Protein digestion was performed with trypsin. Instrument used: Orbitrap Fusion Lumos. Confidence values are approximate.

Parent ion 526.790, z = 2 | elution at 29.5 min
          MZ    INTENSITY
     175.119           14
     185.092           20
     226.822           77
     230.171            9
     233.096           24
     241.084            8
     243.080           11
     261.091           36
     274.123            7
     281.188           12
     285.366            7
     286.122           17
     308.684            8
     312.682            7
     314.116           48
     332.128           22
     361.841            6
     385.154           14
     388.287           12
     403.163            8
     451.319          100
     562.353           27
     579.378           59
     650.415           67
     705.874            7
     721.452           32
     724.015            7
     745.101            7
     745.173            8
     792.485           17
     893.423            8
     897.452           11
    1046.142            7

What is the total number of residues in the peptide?
The peptide has 7 residues.

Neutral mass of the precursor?
Mass (neutral) 1051.565 Da, computed as (m/z − 1.00728) × 2.

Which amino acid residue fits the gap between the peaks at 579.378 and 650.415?
For a gap of 71.037, the match is alanine (A), with residue mass 71.037.

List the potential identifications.
EMAAAQK[TMTpro] [confident, 99%]

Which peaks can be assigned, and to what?
ion	m/z
y1 +K[TMTpro]	451.319
y2 +Q	579.378
y3 +A	650.415
y4 +A	721.452
y5 +A	792.485
b2 +EM	261.091
b3 +A	332.128
b4 +A	403.163
y2-NH3	562.353
b2-H2O	243.080
b3-H2O	314.116
b4-H2O	385.154
a2	233.096
int. MAA	274.123

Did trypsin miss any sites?
Missed sites: 0.

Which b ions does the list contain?
b2, b3 and b4.

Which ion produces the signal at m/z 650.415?
Ion y3 is the peak at m/z 650.415: the last 3 residues (AQK), charge 1+.

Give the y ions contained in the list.
y1, y2, y3, y4 and y5.